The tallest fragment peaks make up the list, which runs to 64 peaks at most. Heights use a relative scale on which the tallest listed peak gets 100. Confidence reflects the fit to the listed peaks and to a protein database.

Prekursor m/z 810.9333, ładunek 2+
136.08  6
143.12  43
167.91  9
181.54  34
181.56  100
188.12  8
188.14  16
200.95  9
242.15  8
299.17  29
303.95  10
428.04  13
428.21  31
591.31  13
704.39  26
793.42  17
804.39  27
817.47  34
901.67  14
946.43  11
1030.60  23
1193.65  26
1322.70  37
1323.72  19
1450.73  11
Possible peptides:
  [+57.0215]-IQEYNVLLDTLSR	85%
  other	15%
Formula: C71H117N19O24
Precursor mass error: +0.1 ppm
Backbone bonds with an ion: 7 of 12
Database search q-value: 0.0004
Protein match: Alpha-2-macroglobulin receptor-associated protein (Lrpap1, P55302)
Order not shown by the fragments: N5-V6, D9-R13
Peak identities: y5 = 591.31, y6 = 704.39, y7 = 817.47, y9 = 1030.60, y10 = 1193.65, y11 = 1322.70, y12 = 1450.73, b2 = 299.17, b3 = 428.21, b6 = 804.39, a1 = 143.12, immonium Y = 136.08

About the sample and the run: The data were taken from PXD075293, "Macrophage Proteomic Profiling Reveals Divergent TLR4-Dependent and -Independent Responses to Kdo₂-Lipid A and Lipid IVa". Sample species: Mus musculus. Sample details: strain: immortalized bone-marrow-derived macrophages (iBMDM); material: cells; genotype: wild type; treatment: Pam3CSK4 priming then transfected Kdo2-lipid A (double stimulation); time: 6 h priming then 24 h transfection. Enzyme used for proteolysis: trypsin. Which instrument and fragmentation? LTQ Orbitrap Elite and HCD.